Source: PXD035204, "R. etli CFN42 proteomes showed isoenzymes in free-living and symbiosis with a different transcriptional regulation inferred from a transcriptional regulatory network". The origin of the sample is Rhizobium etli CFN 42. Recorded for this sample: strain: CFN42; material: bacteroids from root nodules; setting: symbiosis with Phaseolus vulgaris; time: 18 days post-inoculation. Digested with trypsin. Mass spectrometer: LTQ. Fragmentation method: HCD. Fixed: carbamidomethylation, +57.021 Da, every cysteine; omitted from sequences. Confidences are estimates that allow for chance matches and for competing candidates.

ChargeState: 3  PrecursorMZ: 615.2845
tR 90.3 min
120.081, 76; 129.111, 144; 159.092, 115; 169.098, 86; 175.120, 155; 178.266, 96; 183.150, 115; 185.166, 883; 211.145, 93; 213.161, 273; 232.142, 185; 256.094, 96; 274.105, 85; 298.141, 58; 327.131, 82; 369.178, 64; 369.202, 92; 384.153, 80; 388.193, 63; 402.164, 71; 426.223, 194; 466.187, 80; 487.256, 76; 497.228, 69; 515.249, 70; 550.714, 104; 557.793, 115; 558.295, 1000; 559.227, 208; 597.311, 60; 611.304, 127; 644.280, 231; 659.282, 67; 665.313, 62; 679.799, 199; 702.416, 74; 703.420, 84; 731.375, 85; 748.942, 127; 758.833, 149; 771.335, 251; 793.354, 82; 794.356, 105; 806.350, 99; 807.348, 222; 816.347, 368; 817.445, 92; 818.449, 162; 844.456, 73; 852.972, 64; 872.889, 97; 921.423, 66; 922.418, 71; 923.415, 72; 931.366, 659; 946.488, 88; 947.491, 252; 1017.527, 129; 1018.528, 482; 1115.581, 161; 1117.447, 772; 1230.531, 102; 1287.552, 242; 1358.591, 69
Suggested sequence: VLDGTAGLWCCNAGHGR
Confidence: 99%
Modified residues: only the fixed ones; Formula: C76H118N26O24S2; Calculated mass: 1842.8254 Da; Intensity explained: 55%; Taxon: Rhizobium etli; Neutral mass: 1842.832 Da; Residues whose order the peaks leave open: G4-T5, N12-A13
Annotated peaks: immonium W = 159.09, y1 = 175.12, a2 = 185.17, b2 = 213.16, y2 = 232.14, int DGT-H2O = 256.09, int DGT = 274.11, y3 = 369.20, y4 = 426.22, y8++ = 466.19, y9-NH3++ = 550.71, y9++ = 559.23, y6 = 611.30, y11++ = 644.28, y12++ = 679.80, y14++ = 758.83, y7 = 771.34, y15-H2O++ = 807.35, y15++ = 816.35, y16++ = 872.89, precursor++ = 922.42, y8 = 931.37, y9 = 1117.45, y10 = 1230.53, y11 = 1287.55, y12 = 1358.59